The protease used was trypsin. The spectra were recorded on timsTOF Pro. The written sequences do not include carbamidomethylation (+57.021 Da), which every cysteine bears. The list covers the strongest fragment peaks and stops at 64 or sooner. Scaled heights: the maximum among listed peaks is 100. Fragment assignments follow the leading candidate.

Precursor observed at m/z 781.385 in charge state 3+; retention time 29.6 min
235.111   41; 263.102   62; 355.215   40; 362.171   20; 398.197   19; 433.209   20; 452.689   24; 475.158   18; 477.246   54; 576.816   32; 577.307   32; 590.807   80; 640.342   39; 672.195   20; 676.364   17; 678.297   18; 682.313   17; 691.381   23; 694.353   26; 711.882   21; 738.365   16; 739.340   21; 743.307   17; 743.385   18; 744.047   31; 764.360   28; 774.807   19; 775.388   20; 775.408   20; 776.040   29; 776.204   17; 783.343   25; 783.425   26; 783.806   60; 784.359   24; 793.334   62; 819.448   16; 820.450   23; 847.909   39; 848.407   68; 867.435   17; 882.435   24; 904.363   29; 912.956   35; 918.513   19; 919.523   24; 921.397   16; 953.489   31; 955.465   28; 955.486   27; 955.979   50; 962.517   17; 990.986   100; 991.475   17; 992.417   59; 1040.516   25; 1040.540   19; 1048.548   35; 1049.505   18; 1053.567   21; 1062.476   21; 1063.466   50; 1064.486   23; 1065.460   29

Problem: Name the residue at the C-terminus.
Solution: K = lysine.

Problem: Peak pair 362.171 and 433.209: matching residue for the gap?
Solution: The two peaks differ by 71.038; this matches alanine (A), residue mass 71.037.

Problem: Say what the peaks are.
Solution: 355.215 y(3) +HAK, 678.297 y(5) +CY, 793.334 y(6) +N[Deamidated], 921.397 y(7) +Q, 992.417 y(8) +A, 1063.466 y(9) +A, 847.909 y(15)^2, 955.465 y(17)^2 +SK, 990.986 y(18)^2 +A, 1040.516 y(19)^2 +V, 263.102 b(2) +DF, 362.171 b(3) +V, 433.209 b(4) +A, 953.489 b(9), 477.246 b(9)^2, 590.807 b(11)^2 +VQ, 640.342 b(12)^2 +V, 775.408 b(15)^2 +AAQ, 912.956 b(17)^2 +N[Deamidated]C, 904.363 y(7)-17, 452.689 y(7)-17^2, 235.111 a(2), 775.388 prec-18^3, 475.158 int(AQN[Deamidated]C), 848.407 y(15)^2 13C

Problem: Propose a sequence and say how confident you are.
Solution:
1) DFVASKPAHVQVAAQN[Deamidated]CYHAK, 98%

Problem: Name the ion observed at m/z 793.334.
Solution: The ion y(6) gives the peak at m/z 793.334; it corresponds to the last 6 residues (NCYHAK), charge 1+.

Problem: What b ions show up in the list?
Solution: b2, b3, b4, b9, b11, b12, b15 and b17.

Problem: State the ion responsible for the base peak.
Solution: Peak at m/z 990.986, assigned y(18)^2: the last 18 residues (ASKPAHVQVAAQNCYHAK), charge 2+.

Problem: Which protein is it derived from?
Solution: Triosephosphate isomerase (EDS130_LOCUS6446, A0A813UXW9, Adineta ricciae), residues 52 to 72 (other genes whose proteins hold it: 1).